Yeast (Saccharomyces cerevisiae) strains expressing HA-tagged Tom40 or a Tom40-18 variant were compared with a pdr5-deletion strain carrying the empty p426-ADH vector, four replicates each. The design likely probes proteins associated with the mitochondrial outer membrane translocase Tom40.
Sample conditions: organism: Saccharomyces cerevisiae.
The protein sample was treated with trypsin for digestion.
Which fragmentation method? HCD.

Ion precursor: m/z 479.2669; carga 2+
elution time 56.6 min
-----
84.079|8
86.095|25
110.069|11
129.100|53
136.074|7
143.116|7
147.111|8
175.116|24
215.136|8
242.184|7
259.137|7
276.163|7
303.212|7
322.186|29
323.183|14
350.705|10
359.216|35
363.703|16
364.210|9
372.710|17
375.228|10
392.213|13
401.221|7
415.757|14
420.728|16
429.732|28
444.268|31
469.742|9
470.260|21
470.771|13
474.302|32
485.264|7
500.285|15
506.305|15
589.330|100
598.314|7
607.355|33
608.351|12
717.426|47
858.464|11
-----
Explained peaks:
175.116: y1 +R
322.186: y2 +F
506.305: y4 +AI
607.355: y5 +T
372.710: y6(2+) +H
401.221: y7(2+) +G
429.732: y8(2+) +G
392.213: b8(2+)
363.703: y6-H2O(2+)
420.728: y8-H2O(2+)
129.100: a2
470.260: p-H2O(2+)
86.095: imm. L/I
110.069: imm. H
Plausible peptides:
* VGGHTAIFR (99%)
Modified residues: none
Explained intensity: 41%
Bond coverage: 7 of 8
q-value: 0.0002
Order not fixed by the main ion series: A6-I7